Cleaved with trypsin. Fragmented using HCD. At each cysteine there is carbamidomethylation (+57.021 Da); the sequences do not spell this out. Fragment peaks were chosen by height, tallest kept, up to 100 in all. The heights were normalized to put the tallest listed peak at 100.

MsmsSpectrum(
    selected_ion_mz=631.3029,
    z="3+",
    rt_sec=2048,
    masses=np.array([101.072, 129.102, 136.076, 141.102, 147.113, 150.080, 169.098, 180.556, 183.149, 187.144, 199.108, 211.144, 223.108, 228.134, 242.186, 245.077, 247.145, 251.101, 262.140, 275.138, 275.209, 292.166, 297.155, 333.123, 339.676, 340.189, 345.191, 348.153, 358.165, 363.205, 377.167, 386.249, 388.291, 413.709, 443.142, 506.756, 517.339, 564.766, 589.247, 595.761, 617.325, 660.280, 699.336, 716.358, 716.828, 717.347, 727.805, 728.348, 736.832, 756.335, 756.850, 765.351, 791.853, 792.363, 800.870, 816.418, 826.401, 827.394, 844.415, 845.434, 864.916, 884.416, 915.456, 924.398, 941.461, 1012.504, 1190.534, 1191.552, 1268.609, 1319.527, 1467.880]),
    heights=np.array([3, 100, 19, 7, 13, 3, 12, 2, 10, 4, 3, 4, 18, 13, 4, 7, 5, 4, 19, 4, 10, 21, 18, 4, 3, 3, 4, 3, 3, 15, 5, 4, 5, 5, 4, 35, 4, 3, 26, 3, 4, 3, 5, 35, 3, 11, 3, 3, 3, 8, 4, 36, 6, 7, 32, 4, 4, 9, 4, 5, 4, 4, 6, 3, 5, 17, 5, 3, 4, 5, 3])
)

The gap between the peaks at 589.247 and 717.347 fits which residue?
Here the gap is 128.100, a match for lysine (K) with its residue mass of 128.095.

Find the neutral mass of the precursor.
Using (m/z − 1.00728) × 3, the mass is 1890.887 Da.

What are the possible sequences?
* YKAPLEDDDKKPDDDK | 99%

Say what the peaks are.
y1 (147.11) | y2 (262.14) | y3 (377.17) | y5 (589.25) | y6 (717.35) | y7 (845.43) | y10(2+) (595.76) | y11(2+) (660.28) | y12(2+) (716.83) | y13(2+) (765.35) | y14(2+) (800.87) | y15(2+) (864.92) | b2 (292.17) | b3 (363.21) | y1-18 (129.10) | y6-18 (699.34) | y14-17(2+) (792.36) | b2-17 (275.14) | b3-18 (345.19) | PLE internal (340.19) | PDDD internal (443.14) | imm Y (136.08)

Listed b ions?
b2 and b3.

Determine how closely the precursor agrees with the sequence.
The mass error is +1.1 ppm, as the calculated m/z is 631.3022.